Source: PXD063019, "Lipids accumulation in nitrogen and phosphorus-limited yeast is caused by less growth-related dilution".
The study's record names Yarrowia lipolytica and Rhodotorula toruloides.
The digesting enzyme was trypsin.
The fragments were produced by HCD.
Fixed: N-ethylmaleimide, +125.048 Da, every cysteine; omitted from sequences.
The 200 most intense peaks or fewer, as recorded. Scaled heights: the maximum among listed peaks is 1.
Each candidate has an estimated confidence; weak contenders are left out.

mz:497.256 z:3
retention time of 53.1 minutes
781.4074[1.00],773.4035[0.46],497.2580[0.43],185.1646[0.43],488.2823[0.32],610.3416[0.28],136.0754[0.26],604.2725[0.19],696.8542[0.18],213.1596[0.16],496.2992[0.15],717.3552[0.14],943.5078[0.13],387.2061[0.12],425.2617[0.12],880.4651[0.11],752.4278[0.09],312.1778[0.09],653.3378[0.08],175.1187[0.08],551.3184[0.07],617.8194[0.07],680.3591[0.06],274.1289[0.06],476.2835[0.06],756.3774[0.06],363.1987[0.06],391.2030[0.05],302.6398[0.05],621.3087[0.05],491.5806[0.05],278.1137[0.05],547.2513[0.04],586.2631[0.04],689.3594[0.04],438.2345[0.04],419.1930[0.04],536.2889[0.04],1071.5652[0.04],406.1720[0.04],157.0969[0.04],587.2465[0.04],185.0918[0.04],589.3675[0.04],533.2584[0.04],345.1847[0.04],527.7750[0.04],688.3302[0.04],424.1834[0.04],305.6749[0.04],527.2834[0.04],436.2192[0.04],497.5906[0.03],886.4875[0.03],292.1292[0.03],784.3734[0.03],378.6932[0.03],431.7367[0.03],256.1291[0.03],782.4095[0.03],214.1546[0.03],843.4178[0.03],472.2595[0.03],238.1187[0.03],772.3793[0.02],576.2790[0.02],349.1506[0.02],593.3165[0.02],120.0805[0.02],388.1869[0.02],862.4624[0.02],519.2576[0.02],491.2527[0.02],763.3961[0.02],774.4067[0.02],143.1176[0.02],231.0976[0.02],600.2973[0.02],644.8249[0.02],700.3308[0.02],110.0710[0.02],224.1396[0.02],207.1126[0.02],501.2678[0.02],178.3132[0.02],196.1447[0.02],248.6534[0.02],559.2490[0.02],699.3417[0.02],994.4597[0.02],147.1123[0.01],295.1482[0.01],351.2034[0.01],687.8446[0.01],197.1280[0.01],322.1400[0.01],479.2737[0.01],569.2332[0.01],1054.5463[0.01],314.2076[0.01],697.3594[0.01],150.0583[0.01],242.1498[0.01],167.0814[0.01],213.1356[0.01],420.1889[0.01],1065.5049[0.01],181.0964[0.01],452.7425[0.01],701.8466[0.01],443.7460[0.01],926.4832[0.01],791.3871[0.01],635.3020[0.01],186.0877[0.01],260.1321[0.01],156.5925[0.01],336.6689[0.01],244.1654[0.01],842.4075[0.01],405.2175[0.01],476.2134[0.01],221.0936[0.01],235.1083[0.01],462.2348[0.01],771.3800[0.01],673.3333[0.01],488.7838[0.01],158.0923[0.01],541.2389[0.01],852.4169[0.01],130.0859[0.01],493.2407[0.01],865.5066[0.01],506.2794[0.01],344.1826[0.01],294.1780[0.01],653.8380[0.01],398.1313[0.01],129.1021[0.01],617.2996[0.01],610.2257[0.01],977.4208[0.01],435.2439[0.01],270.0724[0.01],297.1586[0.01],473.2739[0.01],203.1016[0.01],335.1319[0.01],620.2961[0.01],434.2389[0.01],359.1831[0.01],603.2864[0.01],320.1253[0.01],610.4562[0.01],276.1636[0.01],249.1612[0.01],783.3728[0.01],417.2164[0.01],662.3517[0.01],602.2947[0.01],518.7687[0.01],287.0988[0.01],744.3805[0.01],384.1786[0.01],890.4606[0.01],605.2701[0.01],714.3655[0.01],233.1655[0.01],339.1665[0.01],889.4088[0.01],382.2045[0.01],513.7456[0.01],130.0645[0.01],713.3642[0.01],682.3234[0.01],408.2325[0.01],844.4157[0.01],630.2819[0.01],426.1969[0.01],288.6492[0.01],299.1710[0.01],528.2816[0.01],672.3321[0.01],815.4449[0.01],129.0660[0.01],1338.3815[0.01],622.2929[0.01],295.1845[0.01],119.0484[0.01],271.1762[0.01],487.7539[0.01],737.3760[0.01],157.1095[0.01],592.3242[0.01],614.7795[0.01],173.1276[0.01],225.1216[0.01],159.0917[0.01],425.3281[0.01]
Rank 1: PSAYQGIYNALHR (0.99)
Mods: none
Intensity explained: 49%
Bond coverage: 12 of 12
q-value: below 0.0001
Precursor neutral mass: 1488.746 Da
Order not shown by the fragments: none
Assignments: 773.4035 y6, 497.2580 prec+++, 610.3416 y5, 136.0754 imm(Y), 604.2725 b6, 696.8542 y12++, 717.3552 b7, 943.5078 y8, 387.2061 y6++, 425.2617 y3, 312.1778 y2, 653.3378 y11++, 175.1187 y1, 617.8194 y10++, 756.3774 y6-NH3, 491.5806 prec-NH3+++, 278.1137 int YN, 547.2513 b5, 586.2631 b6-H2O, 689.3594 a7, 419.1930 b4, 536.2889 y9++, 1071.5652 y9, 157.0969 a2, 587.2465 b6-NH3, 185.0918 b2, 527.7750 y9-NH3++, 305.6749 y5++, 497.5906 prec+++ isotope, 886.4875 y7, 292.1292 int YQ, 378.6932 y6-NH3++, 256.1291 b3, 472.2595 y8++, 238.1187 b3-H2O, 576.2790 a6, 349.1506 int YQG, 593.3165 y5-NH3, 519.2576 a5, 491.2527 prec-H2O+++, 774.4067 y6 isotope, 644.8249 y11-NH3++, 700.3308 b7-NH3, 110.0710 imm(H), 207.1126 int AY-CO, 248.6534 y4++, 699.3417 b7-H2O, 994.4597 b9, 295.1482 y2-NH3, 687.8446 y12-H2O++, 322.1400 int SAY, 479.2737 y4-NH3, 1054.5463 y9-NH3, 697.3594 y12++ isotope, 167.0814 b2-H2O, 213.1356 y3++, 420.1889 int AYQG, 1065.5049 b10, 443.7460 y7++, 926.4832 y8-NH3, 186.0877 int QG, 156.5925 y2++, 235.1083 int AY, 462.2348 int YQGI, 158.0923 y1-NH3, 653.8380 y11++ isotope, 297.1586 y5-NH3++, 605.2701 b6 isotope, 408.2325 y3-NH3, 299.1710 int QGI, 528.2816 y9-NH3++ isotope, 157.1095 y1-H2O